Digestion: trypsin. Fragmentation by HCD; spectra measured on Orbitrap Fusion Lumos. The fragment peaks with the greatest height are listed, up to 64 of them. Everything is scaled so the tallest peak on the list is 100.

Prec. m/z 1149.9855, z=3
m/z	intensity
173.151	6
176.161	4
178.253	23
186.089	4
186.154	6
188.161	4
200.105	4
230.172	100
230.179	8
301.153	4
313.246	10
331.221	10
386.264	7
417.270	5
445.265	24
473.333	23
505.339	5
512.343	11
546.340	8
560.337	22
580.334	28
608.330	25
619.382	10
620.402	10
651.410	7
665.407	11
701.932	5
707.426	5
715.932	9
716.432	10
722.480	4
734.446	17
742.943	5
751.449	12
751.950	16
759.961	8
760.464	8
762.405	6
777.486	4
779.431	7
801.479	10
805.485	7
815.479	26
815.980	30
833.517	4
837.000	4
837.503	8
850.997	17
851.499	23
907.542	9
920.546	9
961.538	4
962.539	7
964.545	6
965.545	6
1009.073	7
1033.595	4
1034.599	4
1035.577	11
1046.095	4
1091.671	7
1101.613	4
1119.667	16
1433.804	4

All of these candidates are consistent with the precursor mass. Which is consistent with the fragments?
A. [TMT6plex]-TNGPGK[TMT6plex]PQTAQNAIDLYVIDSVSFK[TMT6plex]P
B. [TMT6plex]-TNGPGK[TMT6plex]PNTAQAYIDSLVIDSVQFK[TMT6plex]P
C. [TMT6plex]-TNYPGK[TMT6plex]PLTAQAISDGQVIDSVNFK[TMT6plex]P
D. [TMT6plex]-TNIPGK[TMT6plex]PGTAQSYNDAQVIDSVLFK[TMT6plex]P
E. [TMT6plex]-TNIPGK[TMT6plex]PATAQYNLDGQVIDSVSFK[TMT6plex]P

C = [TMT6plex]-TNYPGK[TMT6plex]PLTAQAISDGQVIDSVNFK[TMT6plex]P.

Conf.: secure
Fragment assignments: 230.172 = whole tag | 815.980 = b11++ isotope | 580.334 = a3+ | 815.479 = b11++ | 608.330 = b3+ | 445.265 = b2+ | 473.333 = y2+ | 851.499 = b12++ isotope | 560.337 = b6++ | 850.997 = b12++ | 734.446 = y4+ | 1119.667 = b6+ | 751.950 = b10++ isotope | 751.449 = b10++ | 1035.577 = y7+ | 512.343 = PGK[TMT6plex] internal | 665.407 = b8++ | 620.402 = y3+ | 716.432 = y4-H2O+ | 331.221 = b1+ | 619.382 = NFK[TMT6plex] internal | 715.932 = b9++ | 907.542 = b13++ | 920.546 = y6+ | 1091.671 = a6+ | 762.405 = b5+ | 417.270 = a2+ | 742.943 = b10-NH3++ | 505.339 = FK[TMT6plex] internal | 186.089 = GQ internal | 200.105 = AQ internal | 722.480 = PGK[TMT6plex]PL internal | 833.517 = y5+ | 301.153 = TAQ internal